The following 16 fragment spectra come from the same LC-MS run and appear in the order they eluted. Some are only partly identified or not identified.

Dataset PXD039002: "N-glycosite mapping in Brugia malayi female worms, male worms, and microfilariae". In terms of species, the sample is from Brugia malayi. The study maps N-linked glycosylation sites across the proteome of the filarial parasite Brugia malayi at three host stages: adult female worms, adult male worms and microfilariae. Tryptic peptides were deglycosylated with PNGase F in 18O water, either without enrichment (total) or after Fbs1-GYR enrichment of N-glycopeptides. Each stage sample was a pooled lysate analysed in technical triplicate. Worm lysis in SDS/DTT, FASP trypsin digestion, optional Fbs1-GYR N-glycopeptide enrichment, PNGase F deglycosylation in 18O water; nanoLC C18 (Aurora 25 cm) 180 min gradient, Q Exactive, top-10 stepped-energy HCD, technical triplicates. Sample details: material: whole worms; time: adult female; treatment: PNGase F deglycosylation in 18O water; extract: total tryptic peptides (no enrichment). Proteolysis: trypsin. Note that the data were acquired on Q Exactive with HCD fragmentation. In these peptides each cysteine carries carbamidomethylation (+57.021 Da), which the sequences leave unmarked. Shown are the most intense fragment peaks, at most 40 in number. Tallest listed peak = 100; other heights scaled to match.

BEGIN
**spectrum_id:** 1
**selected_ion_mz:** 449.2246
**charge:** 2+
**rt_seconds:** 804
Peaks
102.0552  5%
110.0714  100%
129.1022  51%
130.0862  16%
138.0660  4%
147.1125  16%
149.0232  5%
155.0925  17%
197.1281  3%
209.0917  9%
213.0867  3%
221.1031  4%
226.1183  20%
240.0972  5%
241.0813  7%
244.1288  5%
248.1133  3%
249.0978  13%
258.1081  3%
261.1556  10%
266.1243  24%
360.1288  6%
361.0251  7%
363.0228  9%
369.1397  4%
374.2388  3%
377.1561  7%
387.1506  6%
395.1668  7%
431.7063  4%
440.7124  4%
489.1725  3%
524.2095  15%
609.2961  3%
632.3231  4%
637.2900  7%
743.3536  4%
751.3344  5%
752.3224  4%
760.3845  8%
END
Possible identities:
  HQEELNK, probability 0.99
Share of listed intensity explained: 76%; Cleavages seen: 6 of 6; Order not shown by the fragments: none
Ion assignments: 147.1125: y1 +K; 261.1556: y2 +N; 374.2388: y3 +L; 632.3231: y5 +EE; 760.3845: y6 +Q; 266.1243: b2 +HQ; 395.1668: b3 +E; 524.2095: b4 +E; 637.2900: b5 +L; 751.3344: b6 +N; 129.1022: y1-H2O; 130.0862: y1-NH3; 244.1288: y2-NH3; 743.3536: y6-NH3; 248.1133: b2-H2O; 249.0978: b2-NH3; 377.1561: b3-H2O; 609.2961: a5; 440.7124: precursor-NH3++; 240.0972: internal QE-H2O; 258.1081: internal QE; 369.1397: internal QEE-H2O; 387.1506: internal QEE; 102.0552: immonium E; 110.0714: immonium H

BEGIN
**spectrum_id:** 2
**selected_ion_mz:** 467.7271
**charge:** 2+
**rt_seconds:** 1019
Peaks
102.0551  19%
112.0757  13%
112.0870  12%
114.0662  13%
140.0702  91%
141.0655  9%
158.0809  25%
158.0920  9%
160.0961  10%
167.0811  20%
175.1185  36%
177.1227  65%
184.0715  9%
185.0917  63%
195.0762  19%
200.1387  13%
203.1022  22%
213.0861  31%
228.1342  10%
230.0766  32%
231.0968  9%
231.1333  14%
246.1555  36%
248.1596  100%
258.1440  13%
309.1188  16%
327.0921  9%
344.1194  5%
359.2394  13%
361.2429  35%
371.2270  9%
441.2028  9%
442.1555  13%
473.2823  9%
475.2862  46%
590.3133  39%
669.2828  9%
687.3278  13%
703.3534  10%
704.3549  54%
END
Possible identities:
  ETNDNIAR selected as M+2, probability 0.99
Share of listed intensity explained: 23%; Cleavages seen: 5 of 7; Organism: Brugia malayi; Order not shown by the fragments: E1-T2, N3-D4
Ion assignments: 175.1185: y1 +R; 246.1555: y2 +A; 359.2394: y3 +I; 473.2823: y4 +N; 231.0968: b2 +ET; 158.0920: y1-NH3; 213.0861: b2-H2O; 442.1555: b4-H2O; 669.2828: b6-H2O; 102.0551: a1; 203.1022: a2; 344.1194: internal NDN; 112.0870: immonium R-NH3

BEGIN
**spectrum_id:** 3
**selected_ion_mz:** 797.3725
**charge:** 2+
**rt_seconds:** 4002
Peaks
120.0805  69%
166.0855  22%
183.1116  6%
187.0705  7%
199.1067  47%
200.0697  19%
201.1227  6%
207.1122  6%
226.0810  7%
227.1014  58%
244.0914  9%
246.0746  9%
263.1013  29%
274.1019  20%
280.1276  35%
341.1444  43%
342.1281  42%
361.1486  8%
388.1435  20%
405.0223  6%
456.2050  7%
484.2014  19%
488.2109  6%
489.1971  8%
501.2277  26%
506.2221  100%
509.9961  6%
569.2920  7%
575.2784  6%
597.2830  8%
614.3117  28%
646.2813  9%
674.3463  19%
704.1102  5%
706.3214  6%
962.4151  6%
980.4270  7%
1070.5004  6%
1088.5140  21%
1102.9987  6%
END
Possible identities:
  ISGENISTQGTPENF, probability 0.90
Share of listed intensity explained: 81%; Cleavages seen: 6 of 14; Organism: Brugia malayi; Cleavage: one end was not made by the enzyme; Order not shown by the fragments: I1-S2, G3-N5, S7-T11, P12-E13
Ion assignments: 166.0855: y1 +F; 280.1276: y2 +N; 506.2221: y4 +PE; 980.4270: y9; 201.1227: b2 +IS; 501.2277: b5 +GEN; 614.3117: b6 +I; 1088.5140: b11; 263.1013: y2-NH3; 488.2109: y4-H2O; 489.1971: y4-NH3; 646.2813: y6-H2O; 962.4151: y9-H2O; 183.1116: b2-H2O; 484.2014: b5-NH3; 597.2830: b6-NH3; 1070.5004: b11-H2O; 187.0705: internal GE; 199.1067: internal TP; 226.0810: internal EN-H2O; 227.1014: internal PE; 244.0914: internal EN; 274.1019: internal SGE; 341.1444: internal PEN; 388.1435: internal SGEN; 120.0805: immonium F

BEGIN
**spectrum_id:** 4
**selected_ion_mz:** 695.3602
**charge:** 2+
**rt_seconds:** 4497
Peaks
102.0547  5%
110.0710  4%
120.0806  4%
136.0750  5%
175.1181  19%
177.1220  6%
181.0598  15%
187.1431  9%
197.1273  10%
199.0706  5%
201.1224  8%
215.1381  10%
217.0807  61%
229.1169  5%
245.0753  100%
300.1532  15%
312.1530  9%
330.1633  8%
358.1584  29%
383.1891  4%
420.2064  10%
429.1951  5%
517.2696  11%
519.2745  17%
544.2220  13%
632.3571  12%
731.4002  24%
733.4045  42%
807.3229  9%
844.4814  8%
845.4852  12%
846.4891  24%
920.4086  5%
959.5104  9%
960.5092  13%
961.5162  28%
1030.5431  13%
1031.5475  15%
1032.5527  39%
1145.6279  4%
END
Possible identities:
  DEIADITIVNER selected as M+2, probability 0.99
Share of listed intensity explained: 77%; Cleavages seen: 7 of 11; Organism: Brugia malayi; Order not shown by the fragments: D1-E2, T7-I8, V9-E11
Ion assignments: 175.1181: y1 +R; 517.2696: y4 +VNE; 731.4002: y6 +TI; 844.4814: y7 +I; 959.5104: y8 +D; 1030.5431: y9 +A; 245.0753: b2 +DE; 358.1584: b3 +I; 429.1951: b4 +A; 544.2220: b5 +D; 217.0807: a2; 330.1633: a3; 187.1431: internal IT-CO; 197.1273: internal IT-H2O; 201.1224: internal DI-CO; 215.1381: internal IT; 229.1169: internal DI; 300.1532: internal IAD; 102.0547: immonium E; 845.4852: y7 iso1; 846.4891: y7 iso2; 960.5092: y8 iso1; 961.5162: y8 iso2; 1031.5475: y9 iso1; 1032.5527: y9 iso2

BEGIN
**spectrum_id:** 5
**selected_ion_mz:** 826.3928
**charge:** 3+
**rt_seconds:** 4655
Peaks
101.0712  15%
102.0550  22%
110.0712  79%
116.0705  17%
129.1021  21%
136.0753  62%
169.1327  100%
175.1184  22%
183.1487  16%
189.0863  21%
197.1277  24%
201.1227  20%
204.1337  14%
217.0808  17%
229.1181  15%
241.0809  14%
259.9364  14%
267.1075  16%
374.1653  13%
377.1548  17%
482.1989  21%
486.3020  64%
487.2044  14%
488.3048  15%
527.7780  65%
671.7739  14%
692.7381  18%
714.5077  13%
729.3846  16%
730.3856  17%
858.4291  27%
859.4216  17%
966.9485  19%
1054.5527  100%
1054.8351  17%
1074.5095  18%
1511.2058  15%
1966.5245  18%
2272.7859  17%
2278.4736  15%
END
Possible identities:
  STESTNAMILDEEPVENEPITR selected as M+2, probability 0.90
Share of listed intensity explained: 36%; Cleavages seen: 6 of 21; Order not shown by the fragments: S1-T2, E3-E13, P14-V15, N17-E18, P19-T21
Ion assignments: 175.1184: y1 +R; 486.3020: y4 +PIT; 729.3846: y6 +NE; 858.4291: y7 +E; 1054.5527: y9 +PV; 527.7780: y9++; 189.0863: b2 +ST; 374.1653: internal STNA; 487.2044: internal LDEE; 102.0550: immonium E; 730.3856: y6 iso1

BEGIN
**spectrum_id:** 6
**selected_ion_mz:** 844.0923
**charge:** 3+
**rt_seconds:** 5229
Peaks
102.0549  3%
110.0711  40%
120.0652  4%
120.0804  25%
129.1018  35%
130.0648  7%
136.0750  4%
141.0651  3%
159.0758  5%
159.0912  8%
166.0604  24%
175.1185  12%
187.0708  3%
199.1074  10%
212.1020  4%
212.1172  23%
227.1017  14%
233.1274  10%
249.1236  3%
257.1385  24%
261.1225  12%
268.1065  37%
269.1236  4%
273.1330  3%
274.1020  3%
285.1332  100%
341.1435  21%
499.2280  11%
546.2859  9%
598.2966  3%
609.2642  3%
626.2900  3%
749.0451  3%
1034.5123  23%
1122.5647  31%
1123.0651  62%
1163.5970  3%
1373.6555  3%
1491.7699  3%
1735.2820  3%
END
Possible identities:
  FHPENWVQGTAVKPYIDELER selected as M+2, probability 0.60
  something unlisted, probability 0.40
Ion assignments: 175.1185: y1 +R; 546.2859: y4 +ELE; 1034.5123: y8; 1122.5647: y19++; 285.1332: b2 +FH; 257.1385: a2; 141.0651: internal GT-H2O; 159.0758: internal GT; 199.1074: internal PE-CO; 227.1017: internal PE; 233.1274: internal PY-CO; 261.1225: internal PY; 341.1435: internal PEN; 626.2900: internal PENWV; 102.0549: immonium E; 110.0711: immonium H; 120.0804: immonium F; 136.0750: immonium Y; 159.0912: immonium W; 1123.0651: y19++ iso1

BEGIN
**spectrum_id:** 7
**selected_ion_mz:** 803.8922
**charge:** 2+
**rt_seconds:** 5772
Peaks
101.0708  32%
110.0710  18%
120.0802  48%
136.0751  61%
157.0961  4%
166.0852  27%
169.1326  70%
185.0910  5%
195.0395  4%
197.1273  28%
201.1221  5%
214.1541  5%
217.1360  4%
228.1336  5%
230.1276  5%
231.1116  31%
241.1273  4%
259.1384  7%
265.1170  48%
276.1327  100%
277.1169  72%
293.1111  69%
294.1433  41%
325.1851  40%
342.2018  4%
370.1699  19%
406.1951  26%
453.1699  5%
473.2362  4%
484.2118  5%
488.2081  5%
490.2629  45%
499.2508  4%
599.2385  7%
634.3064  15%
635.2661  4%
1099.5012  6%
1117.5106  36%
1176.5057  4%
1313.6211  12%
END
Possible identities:
  YEILDGGPSGQPVQF, probability 0.90
Share of listed intensity explained: 87%; Cleavages seen: 6 of 14; Organism: Brugia malayi; Cleavage: one end was not made by the enzyme; Order not shown by the fragments: Y1-E2, L4-D5, G6-Q11, P12-V13
Ion assignments: 166.0852: y1 +F; 294.1433: y2 +Q; 490.2629: y4 +PV; 293.1111: b2 +YE; 406.1951: b3 +I; 634.3064: b5 +LD; 1117.5106: b11; 1313.6211: b13 +PV; 276.1327: y2-H2O; 277.1169: y2-NH3; 473.2362: y4-NH3; 1099.5012: b11-H2O; 265.1170: a2; 157.0961: internal PS-CO; 169.1326: internal PV-CO; 185.0910: internal PS; 197.1273: internal PV; 228.1336: internal VQ; 325.1851: internal QPV; 342.2018: internal ILD; 370.1699: internal PSGQ; 101.0708: immonium Q; 120.0802: immonium F; 136.0751: immonium Y

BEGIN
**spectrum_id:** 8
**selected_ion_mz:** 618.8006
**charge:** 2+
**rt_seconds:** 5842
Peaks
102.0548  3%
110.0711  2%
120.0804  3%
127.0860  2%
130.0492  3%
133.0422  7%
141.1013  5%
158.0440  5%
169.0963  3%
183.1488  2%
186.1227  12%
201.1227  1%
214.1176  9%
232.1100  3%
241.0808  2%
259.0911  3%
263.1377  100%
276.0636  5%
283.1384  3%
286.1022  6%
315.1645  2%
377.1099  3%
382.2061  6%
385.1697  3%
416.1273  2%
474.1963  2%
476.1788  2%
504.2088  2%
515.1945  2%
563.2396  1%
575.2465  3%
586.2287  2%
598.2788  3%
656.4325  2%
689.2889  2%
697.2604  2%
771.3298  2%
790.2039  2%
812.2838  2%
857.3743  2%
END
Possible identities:
  NVTDCVVSVPF, probability 0.40
  something unlisted, probability 0.60
Ion assignments: 263.1377: y2 +PF; 214.1176: b2 +NV; 315.1645: b3 +T; 689.2889: b6 +DCV; 771.3298: b7-NH3; 857.3743: b8-H2O; 186.1227: a2; 201.1227: internal VT; 276.0636: internal DC; 377.1099: internal TDC; 476.1788: internal VTDC; 120.0804: immonium F; 133.0422: immonium C(cam)

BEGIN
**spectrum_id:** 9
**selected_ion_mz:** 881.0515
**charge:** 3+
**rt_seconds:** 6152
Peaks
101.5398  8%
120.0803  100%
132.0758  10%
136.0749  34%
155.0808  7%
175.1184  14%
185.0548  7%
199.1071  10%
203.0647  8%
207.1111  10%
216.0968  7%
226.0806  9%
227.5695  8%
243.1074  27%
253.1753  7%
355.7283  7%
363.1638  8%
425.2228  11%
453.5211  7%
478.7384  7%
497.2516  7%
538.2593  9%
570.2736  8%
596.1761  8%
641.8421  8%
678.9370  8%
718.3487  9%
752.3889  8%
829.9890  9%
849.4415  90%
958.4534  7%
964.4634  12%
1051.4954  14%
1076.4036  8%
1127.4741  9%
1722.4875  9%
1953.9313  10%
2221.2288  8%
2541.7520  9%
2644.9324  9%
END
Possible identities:
  NQSQFLSDDYDEFSDPTLSFER selected as M+1, probability 0.90
Share of listed intensity explained: 67%; Cleavages seen: 8 of 21; Organism: Brugia malayi; Order not shown by the fragments: N1-Q2, S3-L6, S7-F13, T17-L18, S19-E21
Ion assignments: 175.1184: y1 +R; 538.2593: y4 +SFE; 752.3889: y6 +TL; 849.4415: y7 +P; 425.2228: y7++; 964.4634: y8 +D; 1051.4954: y9 +S; 243.1074: b2 +NQ; 718.3487: b6; 226.0806: b2-NH3; 185.0548: internal SD-H2O; 199.1071: internal PT; 203.0647: internal SD; 216.0968: internal QS; 363.1638: internal SQF; 120.0803: immonium F; 136.0749: immonium Y

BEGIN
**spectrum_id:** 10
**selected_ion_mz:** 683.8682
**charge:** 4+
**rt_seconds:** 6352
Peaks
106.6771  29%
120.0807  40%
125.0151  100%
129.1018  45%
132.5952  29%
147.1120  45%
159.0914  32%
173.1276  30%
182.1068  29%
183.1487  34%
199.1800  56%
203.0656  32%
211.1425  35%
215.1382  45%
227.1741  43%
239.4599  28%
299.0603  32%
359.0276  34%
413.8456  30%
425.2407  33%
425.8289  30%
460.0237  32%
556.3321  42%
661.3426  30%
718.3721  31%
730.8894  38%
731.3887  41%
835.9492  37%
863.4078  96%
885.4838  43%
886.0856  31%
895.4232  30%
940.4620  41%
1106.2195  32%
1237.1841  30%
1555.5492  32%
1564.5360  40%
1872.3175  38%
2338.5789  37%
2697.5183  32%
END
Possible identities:
  VTLELPWHHFTVPLVVSDDGTIQK selected as M+1, probability 0.90
Share of listed intensity explained: 36%; Cleavages seen: 7 of 23; Order not shown by the fragments: V1-L5, P6-V12, P13-L14, S17-D18, D19-Q23
Ion assignments: 147.1120: y1 +K; 661.3426: y6; 863.4078: y8 +SD; 556.3321: b5; 730.8894: b12++; 835.9492: b14++ +PL; 885.4838: b15++ +V; 129.1018: y1-H2O; 425.2407: b4-H2O; 173.1276: a2; 120.0807: immonium F; 159.0914: immonium W; 731.3887: b12++ iso1

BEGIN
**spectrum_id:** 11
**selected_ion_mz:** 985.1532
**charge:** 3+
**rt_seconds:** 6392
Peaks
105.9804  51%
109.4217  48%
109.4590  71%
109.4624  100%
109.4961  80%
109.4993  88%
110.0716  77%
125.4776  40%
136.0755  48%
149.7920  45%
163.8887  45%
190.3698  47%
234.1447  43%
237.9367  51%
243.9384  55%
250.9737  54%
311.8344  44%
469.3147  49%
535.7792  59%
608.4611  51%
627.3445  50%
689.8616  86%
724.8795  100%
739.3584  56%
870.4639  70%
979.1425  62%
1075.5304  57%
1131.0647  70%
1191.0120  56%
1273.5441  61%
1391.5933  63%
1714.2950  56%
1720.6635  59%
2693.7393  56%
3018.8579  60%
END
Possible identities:
  RLEVEKDELQHALDEAEAALEAEESK selected as M+1, probability 0.60
  something unlisted, probability 0.40
Ion assignments: 234.1447: y2 +SK; 1391.5933: y13; 627.3445: b5; 870.4639: b7 +KD; 724.8795: b12++; 1131.0647: b20++; 979.1425: precursor-NH3+++; 110.0716: immonium H

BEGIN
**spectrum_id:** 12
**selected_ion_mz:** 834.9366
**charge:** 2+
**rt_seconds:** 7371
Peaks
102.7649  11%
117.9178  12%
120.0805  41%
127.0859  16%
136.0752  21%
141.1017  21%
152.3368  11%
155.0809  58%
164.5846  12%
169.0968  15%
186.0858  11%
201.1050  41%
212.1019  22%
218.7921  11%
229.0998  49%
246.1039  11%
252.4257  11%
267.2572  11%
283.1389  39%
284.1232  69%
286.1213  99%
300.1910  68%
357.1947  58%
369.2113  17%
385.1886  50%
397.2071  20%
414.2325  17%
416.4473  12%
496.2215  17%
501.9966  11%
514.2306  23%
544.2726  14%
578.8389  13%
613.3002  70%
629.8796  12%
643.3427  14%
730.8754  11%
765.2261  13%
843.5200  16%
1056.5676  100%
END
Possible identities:
  EVPMGVPGEIFVGGPAL, probability 0.90
Share of listed intensity explained: 58%; Cleavages seen: 4 of 16; Organism: Brugia malayi; Cleavage: one end was not made by the enzyme; Order not shown by the fragments: E1-G5, P7-V12, P15-L17
Ion assignments: 300.1910: y3 +PAL; 414.2325: y5 +GG; 1056.5676: y11; 514.2306: b5; 613.3002: b6 +V; 496.2215: b5-H2O; 212.1019: internal GGP; 283.1389: internal GGPA; 284.1232: internal PGE; 286.1213: internal PMG; 385.1886: internal VPMG; 397.2071: internal PGEI; 544.2726: internal PGEIF; 643.3427: internal PGEIFV; 120.0805: immonium F

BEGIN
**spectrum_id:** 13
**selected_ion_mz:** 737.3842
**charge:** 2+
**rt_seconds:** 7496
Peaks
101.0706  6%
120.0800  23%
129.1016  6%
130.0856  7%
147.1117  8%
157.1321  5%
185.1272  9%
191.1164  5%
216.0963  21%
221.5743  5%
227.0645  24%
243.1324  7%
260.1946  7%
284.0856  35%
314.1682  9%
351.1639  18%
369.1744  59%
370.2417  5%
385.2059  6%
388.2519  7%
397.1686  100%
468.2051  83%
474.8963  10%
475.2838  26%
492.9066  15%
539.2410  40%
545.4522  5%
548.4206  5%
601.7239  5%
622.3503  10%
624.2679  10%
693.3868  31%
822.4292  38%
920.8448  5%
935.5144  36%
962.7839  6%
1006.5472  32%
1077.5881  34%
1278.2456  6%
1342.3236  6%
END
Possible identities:
  EN(-17.03)GIAALEAFSQLK, probability 0.70
  something unlisted, probability 0.30
Ion assignments: 147.1117: y1 +K; 260.1946: y2 +L; 388.2519: y3 +Q; 475.2838: y4 +S; 622.3503: y5 +F; 693.3868: y6 +A; 822.4292: y7 +E; 935.5144: y8 +L; 1006.5472: y9 +A; 1077.5881: y10 +A; 227.0645: b2 +EN(-17.03); 284.0856: b3 +G; 397.1686: b4 +I; 468.2051: b5 +A; 539.2410: b6 +A; 129.1016: y1-H2O; 130.0856: y1-NH3; 370.2417: y3-H2O; 369.1744: a4; 157.1321: internal IA-CO; 185.1272: internal IA; 216.0963: internal SQ; 243.1324: internal LE; 314.1682: internal ALE; 385.2059: internal AALE; 101.0706: immonium Q; 120.0800: immonium F

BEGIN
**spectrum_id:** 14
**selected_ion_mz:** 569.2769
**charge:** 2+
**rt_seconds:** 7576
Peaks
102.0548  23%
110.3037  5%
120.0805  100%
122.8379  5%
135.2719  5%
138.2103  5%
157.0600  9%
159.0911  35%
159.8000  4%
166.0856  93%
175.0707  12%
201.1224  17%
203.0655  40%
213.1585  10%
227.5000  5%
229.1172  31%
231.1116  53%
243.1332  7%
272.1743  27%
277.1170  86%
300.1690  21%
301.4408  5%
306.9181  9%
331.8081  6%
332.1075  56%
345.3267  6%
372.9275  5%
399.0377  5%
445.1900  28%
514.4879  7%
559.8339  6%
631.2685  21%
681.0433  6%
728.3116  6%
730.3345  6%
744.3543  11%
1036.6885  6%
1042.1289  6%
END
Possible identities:
  SDEIWIVEF, probability 0.99
Share of listed intensity explained: 79%; Cleavages seen: 6 of 8; Organism: Brugia malayi; Cleavage: one end was not made by the enzyme; Order not shown by the fragments: S1-D2, V7-E8
Ion assignments: 166.0856: y1 +F; 203.0655: b2 +SD; 332.1075: b3 +E; 445.1900: b4 +I; 631.2685: b5 +W; 744.3543: b6 +I; 277.1170: y2-H2O; 175.0707: a2; 201.1224: internal VE-CO; 213.1585: internal IV; 229.1172: internal VE; 243.1332: internal EI; 272.1743: internal IW-CO; 300.1690: internal IW; 102.0548: immonium E; 120.0805: immonium F; 159.0911: immonium W

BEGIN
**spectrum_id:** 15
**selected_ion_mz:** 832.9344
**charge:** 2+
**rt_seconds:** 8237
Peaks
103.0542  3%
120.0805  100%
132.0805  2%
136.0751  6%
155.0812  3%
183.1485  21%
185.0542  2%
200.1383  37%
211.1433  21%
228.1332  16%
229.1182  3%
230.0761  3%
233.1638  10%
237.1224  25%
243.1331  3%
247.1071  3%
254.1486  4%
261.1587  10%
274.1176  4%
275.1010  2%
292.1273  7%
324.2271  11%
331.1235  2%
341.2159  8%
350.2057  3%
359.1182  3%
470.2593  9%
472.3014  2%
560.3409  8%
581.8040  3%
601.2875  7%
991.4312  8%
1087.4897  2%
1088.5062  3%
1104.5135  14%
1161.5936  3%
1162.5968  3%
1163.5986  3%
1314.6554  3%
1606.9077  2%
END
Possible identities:
  NILEYQDDIPILFA selected as M+1, probability 0.99
Share of listed intensity explained: 86%; Cleavages seen: 7 of 13; Organism: Brugia malayi; Order not shown by the fragments: N1-I2, Y5-D8, P10-I11, F13-A14
Ion assignments: 237.1224: y2 +FA; 350.2057: y3 +L; 560.3409: y5 +PI; 228.1332: b2 +NI; 341.2159: b3 +L; 470.2593: b4 +E; 991.4312: b8; 1104.5135: b9 +I; 1314.6554: b11 +PI; 1087.4897: b9-NH3; 200.1383: a2; 183.1485: internal IP-CO; 211.1433: internal IP; 229.1182: internal DI; 233.1638: internal LF-CO; 243.1331: internal LE; 261.1587: internal LF; 292.1273: internal YQ; 324.2271: internal IPI; 359.1182: internal QDD; 120.0805: immonium F; 136.0751: immonium Y

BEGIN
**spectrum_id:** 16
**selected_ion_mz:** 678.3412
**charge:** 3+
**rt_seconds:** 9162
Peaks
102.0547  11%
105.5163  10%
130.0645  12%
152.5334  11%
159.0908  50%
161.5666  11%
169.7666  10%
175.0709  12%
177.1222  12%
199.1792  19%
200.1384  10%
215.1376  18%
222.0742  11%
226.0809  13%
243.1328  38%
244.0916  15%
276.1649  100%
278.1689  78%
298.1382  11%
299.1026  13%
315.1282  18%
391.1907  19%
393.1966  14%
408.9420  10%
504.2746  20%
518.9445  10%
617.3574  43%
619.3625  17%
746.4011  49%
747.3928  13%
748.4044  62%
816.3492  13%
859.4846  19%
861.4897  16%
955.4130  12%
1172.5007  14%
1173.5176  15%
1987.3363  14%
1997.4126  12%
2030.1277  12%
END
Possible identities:
  DSLNEAWENLLELIDTR selected as M+2, probability 0.90
Share of listed intensity explained: 52%; Cleavages seen: 7 of 16; Order not shown by the fragments: D1-W7, E8-L10, T16-R17
Ion assignments: 276.1649: y2 +TR; 391.1907: y3 +D; 504.2746: y4 +I; 617.3574: y5 +L; 746.4011: y6 +E; 859.4846: y7 +L; 816.3492: b7; 298.1382: b3-H2O; 175.0709: a2; 215.1376: internal LE-CO; 226.0809: internal NE-H2O; 243.1328: internal LE; 244.0916: internal NE; 315.1282: internal NEA; 102.0547: immonium E; 159.0908: immonium W